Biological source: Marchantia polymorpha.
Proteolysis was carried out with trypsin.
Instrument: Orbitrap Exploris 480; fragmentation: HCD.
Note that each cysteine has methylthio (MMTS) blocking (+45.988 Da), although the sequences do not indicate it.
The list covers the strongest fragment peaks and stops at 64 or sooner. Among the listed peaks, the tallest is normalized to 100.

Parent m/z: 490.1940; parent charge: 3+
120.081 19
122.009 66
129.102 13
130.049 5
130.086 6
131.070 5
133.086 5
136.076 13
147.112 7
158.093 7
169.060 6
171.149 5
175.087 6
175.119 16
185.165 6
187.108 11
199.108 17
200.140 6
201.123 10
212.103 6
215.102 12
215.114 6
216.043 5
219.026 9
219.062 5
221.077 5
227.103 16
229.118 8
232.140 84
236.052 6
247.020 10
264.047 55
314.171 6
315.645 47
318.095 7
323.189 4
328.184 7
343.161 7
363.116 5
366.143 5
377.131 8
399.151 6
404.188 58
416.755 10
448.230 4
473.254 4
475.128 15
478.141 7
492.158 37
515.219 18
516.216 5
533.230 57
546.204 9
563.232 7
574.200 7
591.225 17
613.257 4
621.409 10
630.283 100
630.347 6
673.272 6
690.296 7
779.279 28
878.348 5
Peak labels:
175.119  y1 +R
232.140  y2 +G
404.188  y4 +GD
533.230  y5 +E
630.283  y6 +P
315.645  y6(2+)
779.279  y7 +C
878.348  y8 +V
264.047  b2 +CN
377.131  b3 +I
492.158  b4 +D
591.225  b5 +V
690.296  b6 +V
158.093  y1-NH3
215.114  y2-NH3
515.219  y5-H2O
613.257  y6-NH3
247.020  b2-NH3
475.128  b4-NH3
574.200  b5-NH3
673.272  b6-NH3
122.009  a1
236.052  a2
563.232  a5
187.108  DV-CO internal
199.108  PE-CO internal
201.123  ID-CO internal
215.102  DV internal
227.103  PE internal
229.118  ID internal
314.171  DVV internal
328.184  IDV internal
343.161  NID internal
399.151  PEGD internal
Hits:
1. CNIDVVCPEGDGR	99%
Mods: only the fixed ones
Calculated monoisotopic mass: 1467.5615 Da
Error: -0.9 ppm
Intensity explained: 79%
Precursor neutral mass: 1467.560 Da
Termini: one end was not made by the enzyme
Order not fixed by the main ion series: C1-N2, G10-D11